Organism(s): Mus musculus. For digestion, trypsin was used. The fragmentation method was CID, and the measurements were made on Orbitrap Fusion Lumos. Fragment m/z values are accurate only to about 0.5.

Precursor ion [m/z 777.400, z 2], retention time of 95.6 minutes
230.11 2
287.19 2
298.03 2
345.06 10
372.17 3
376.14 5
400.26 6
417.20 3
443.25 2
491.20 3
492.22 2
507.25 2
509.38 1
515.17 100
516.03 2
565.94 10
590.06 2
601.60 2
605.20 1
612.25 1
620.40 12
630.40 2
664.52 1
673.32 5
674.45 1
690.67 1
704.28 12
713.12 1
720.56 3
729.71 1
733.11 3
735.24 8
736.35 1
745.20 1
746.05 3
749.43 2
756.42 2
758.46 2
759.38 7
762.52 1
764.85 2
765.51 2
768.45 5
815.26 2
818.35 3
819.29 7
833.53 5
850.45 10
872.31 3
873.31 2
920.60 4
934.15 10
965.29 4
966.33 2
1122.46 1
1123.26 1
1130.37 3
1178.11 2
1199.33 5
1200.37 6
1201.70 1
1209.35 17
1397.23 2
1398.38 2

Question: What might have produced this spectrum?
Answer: [+229.1629]-DPFDDDLMK[+229.1629], firm, 99%

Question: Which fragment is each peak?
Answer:
345.06  b1
376.14  y1
507.25  y2
620.40  y3
704.28  b4
735.24  y4
736.35  y4 iso1
768.45  prec-H2O++
819.29  b5
850.45  y5
934.15  b6
965.29  y6
966.33  y6 iso1
1209.35  y8

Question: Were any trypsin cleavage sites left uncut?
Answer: Zero.

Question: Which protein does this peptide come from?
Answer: Long-chain-fatty-acid--CoA ligase 5 (Acsl5, Q8JZR0), residues 213 to 221.